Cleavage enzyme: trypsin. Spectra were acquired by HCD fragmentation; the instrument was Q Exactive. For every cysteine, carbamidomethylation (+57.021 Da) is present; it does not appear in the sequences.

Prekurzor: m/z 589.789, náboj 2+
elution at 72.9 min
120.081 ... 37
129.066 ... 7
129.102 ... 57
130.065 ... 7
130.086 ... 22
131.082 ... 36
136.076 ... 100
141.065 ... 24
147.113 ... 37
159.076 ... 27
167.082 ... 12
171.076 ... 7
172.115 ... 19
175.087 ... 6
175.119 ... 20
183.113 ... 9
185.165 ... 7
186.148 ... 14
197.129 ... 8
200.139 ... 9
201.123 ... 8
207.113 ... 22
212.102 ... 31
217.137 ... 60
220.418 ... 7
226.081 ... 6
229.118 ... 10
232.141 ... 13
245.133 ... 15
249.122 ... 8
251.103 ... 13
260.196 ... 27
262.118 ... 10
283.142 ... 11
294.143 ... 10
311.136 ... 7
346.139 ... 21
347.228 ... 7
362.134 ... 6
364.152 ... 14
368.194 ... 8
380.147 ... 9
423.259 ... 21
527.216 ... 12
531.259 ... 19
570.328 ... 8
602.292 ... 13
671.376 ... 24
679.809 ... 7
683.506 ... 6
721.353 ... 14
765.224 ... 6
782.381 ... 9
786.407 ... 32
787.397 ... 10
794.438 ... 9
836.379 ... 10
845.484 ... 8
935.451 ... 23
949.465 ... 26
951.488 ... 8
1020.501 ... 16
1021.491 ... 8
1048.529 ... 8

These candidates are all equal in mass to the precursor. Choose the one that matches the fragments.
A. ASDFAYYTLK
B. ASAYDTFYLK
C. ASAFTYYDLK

The answer is B. Count the b and y ions that match: 4 for A, 9 for B and 5 for C.

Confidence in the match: very high
Annotation: 136.076 -> immonium Y, 129.102 -> y(1)-H2O+, 120.081 -> immonium F, 147.113 -> y(1)+, 131.082 -> a(2)+, 786.407 -> y(6)+, 212.102 -> b(3)-H2O+, 260.196 -> y(2)+, 159.076 -> b(2)+, 949.465 -> y(7)+, 671.376 -> y(5)+, 141.065 -> b(2)-H2O+, 130.086 -> y(1)-NH3+, 423.259 -> y(3)+, 346.139 -> internal-DTF-H2O, 1020.501 -> y(8)+, 364.152 -> internal-DTF, 527.216 -> internal-YDTF, 283.142 -> internal-FY-CO, 380.147 -> internal-YDT, 249.122 -> internal-TF, 570.328 -> y(4)+, 311.136 -> internal-FY, 362.134 -> internal-YDT-H2O